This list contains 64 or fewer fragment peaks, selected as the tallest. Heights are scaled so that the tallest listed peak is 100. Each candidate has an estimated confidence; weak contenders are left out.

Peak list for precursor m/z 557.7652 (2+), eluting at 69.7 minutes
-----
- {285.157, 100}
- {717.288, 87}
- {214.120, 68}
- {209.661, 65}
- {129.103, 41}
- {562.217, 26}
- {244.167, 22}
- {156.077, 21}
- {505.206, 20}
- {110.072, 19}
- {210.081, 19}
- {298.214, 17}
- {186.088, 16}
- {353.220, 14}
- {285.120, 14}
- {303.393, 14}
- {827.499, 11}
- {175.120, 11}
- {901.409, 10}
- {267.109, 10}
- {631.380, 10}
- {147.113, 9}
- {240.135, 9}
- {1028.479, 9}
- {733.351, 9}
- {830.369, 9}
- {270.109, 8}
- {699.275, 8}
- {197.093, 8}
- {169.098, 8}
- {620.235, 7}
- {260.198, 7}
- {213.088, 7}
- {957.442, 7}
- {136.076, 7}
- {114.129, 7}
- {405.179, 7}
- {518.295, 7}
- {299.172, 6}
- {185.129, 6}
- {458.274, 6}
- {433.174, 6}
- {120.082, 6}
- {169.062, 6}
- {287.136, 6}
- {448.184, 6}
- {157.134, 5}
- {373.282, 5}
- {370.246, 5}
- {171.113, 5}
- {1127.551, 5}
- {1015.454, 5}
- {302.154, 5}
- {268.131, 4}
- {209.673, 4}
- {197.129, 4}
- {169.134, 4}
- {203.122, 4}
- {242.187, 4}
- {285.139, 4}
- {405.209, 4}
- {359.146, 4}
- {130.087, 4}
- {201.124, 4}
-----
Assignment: VNALPDGYEH 0.99
Molecular formula: C49H71N13O17; Theoretical neutral mass: 1113.5091 Da; Mass error: +6.1 ppm; Matched intensity: 56%; Cleavages seen: 9 of 9; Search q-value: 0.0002; Taxon: Drosophila melanogaster; Precursor neutral mass: 1113.516 Da; Termini: one end was not made by the enzyme; Order not shown by the fragments: none
Peak labels: 110.072 is imm H, 136.076 is imm Y, 156.077 is y1, 157.134 is internal AL-CO, 185.129 is internal AL, 186.088 is internal NA, 197.093 is b2-NH3, 213.088 is internal PD, 214.120 is b2, 267.109 is y2-H2O, 268.131 is b3-NH3, 270.109 is internal PDG, 285.120 is y2, 285.157 is b3, 299.172 is internal NAL, 359.146 is y6²⁺, 433.174 is internal PDGY, 448.184 is y3, 505.206 is y4, 562.217 is internal PDGYE, 620.235 is y5, 699.275 is y6-H2O, 717.288 is y6, 830.369 is y7, 901.409 is y8, 1015.454 is y9

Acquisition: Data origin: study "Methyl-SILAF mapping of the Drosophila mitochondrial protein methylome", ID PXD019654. Source species: Drosophila melanogaster. Cleaved with trypsin. Frag. method: HCD.